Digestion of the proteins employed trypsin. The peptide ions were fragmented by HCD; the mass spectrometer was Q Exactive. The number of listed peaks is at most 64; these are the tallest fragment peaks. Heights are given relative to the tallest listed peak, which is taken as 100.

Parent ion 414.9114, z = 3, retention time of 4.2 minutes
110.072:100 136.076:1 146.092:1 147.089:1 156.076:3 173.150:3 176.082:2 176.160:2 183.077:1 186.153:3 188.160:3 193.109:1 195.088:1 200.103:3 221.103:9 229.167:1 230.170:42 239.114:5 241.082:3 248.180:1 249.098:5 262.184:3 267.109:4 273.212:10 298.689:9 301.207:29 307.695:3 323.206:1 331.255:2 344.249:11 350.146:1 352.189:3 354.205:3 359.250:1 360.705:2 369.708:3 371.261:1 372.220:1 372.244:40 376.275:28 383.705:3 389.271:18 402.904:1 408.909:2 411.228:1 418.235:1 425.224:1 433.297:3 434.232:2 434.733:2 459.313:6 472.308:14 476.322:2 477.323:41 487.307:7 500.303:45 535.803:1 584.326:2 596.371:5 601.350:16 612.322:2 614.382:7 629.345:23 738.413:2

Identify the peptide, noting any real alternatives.
[+229.1629]-AAQEHTK[+229.1629] (99%)

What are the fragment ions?
376.275: y1
477.323: y2
614.382: y3
307.695: y3^2
372.220: y4^2
301.207: b1
372.244: b2
500.303: b3
629.345: b4
383.705: b5^2
434.232: b6^2
359.250: y1-17
459.313: y2-18
596.371: y3-18
298.689: y3-18^2
612.322: b4-17
425.224: b6-18^2
273.212: a1
344.249: a2
472.308: a3
601.350: a4
408.909: precursor-18^3
200.103: internal-AQ
221.103: internal-HT-18
239.114: internal-HT
249.098: internal-EH-18
267.109: internal-EH
110.072: immonium H
230.170: tag ion
434.733: b6^2 M+1

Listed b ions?
b1, b2, b3, b4, b5 and b6.

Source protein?
Hsp70-Hsp90 organizing protein 2 (KIW84_025240, A0A9D4YIN8, Pisum sativum), residues 554 to 560.

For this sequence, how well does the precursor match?
That is an error of -0.8 ppm, since the calculated m/z is 414.9117.

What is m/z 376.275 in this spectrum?
mz=376.275; ion=y1; description=the last residue (K), charge 1+